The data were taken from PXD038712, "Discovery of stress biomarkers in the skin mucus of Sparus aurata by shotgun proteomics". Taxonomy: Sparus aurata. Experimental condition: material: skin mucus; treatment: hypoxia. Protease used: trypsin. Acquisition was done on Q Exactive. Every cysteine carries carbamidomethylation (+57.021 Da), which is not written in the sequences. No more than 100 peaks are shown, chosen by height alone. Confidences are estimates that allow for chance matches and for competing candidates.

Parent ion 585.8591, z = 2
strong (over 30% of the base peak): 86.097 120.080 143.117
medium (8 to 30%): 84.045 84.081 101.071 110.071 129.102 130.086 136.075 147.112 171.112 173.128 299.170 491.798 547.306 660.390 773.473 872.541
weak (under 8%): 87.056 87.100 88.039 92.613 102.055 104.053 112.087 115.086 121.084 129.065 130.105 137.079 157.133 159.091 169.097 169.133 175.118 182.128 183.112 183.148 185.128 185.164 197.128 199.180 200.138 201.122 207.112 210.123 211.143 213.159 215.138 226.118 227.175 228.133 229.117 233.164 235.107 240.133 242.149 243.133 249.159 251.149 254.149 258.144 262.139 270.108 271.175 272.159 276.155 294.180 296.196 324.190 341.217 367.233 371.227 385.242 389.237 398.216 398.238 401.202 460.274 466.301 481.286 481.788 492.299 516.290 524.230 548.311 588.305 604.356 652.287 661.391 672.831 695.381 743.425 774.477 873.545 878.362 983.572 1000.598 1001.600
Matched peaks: 147.112 y1 | 276.155 y2 | 389.237 y3 | 460.274 y4 | 547.306 y5 | 660.390 y6 | 773.473 y7 | 872.541 y8 | 1000.598 y9 | 171.112 b2 | 299.170 b3 | 398.238 b4 | 129.102 y1-H2O | 130.086 y1-NH3 | 258.144 y2-H2O | 371.227 y3-H2O | 983.572 y9-NH3 | 491.798 y9-H2O^2+ | 143.117 a2 | 271.175 a3 | 157.133 AL-CO internal | 173.128 LS-CO internal | 183.112 LS-H2O internal | 185.128 AL internal | 185.164 VL-CO internal | 199.180 LL-CO internal | 200.138 QV-CO internal | 201.122 LS internal | 213.159 VL internal | 215.138 LE-CO internal | 227.175 LL internal | 228.133 QV internal | 242.149 IQ internal | 243.133 LE internal | 254.149 LSA-H2O internal | 272.159 LSA internal | 341.217 IQV internal | 385.242 LLSA internal | 401.202 SALE internal | 84.045 imm(E-H2O) | 84.081 imm(K-NH3) | 86.097 imm(L/I) | 101.071 imm(Q) | 102.055 imm(E) | 87.100 imm(L/I) isotope | 130.105 y1-H2O isotope | 492.299 y9-H2O^2+ isotope | 548.311 y5 isotope | 661.391 y6 isotope | 774.477 y7 isotope | 873.545 y8 isotope | 1001.600 y9 isotope
Best match: GIQVLLSALEK
Posterior probability: 99%
Runners-up: none
Modifications: none; Precursor mass error: +1.4 ppm; Share of listed intensity explained: 71%; Organism: Sparus aurata; Observed mass: 1169.704 Da